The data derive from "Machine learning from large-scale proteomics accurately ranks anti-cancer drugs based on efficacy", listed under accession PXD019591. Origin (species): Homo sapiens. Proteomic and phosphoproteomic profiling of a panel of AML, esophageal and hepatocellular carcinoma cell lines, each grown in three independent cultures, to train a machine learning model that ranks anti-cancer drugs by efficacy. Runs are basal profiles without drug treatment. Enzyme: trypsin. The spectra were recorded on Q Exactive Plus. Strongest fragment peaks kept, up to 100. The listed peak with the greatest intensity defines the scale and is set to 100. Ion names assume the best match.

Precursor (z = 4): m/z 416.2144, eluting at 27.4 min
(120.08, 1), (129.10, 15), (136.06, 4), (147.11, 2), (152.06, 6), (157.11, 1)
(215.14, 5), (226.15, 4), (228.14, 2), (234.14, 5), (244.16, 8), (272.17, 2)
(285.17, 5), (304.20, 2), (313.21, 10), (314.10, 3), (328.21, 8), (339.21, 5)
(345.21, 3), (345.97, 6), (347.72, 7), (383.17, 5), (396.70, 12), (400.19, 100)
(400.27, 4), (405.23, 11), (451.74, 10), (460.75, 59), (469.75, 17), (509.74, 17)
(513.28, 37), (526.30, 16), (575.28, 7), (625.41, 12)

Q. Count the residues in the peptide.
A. Residues: 14.

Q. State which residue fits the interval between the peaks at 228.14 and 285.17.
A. Observed difference: 57.03. Matching residue: glycine (G). Residue mass: 57.02.

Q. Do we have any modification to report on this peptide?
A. Yes, phosphorylation on S9.

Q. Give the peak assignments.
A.
| m/z | ion |
|---|---|
| 147.11 | y1 +K |
| 244.16 | y2 +P |
| 400.27 | y3 +R |
| 625.41 | y5 +PK |
| 313.21 | y5^2 |
| 575.28 | y9^2 |
| 228.14 | b2 +RA |
| 285.17 | b3 +G |
| 400.19 | b4 +D |
| 513.28 | b5 +L |
| 129.10 | y1-H2O |
| 226.15 | y2-H2O |
| 347.72 | y6-H3PO4^2 |
| 405.23 | y7-H3PO4^2 |
| 469.75 | y8-H3PO4^2 |
| 509.74 | y8-H2O^2 |
| 526.30 | y9-H3PO4^2 |
| 383.17 | b4-NH3 |

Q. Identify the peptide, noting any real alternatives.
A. RAGDLLEDS[Phospho]PKRPK (0.99)

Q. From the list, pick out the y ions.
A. y1, y2, y3, y5 and y9.

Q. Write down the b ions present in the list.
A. b2, b3, b4 and b5.

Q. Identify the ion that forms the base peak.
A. The peak at m/z 400.19 comes from b4, that is, the first 4 residues (RAGD), charge 1+.

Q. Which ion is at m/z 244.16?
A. The peak at m/z 244.16 is the ion y2, which here means the last 2 residues (PK), charge 1+.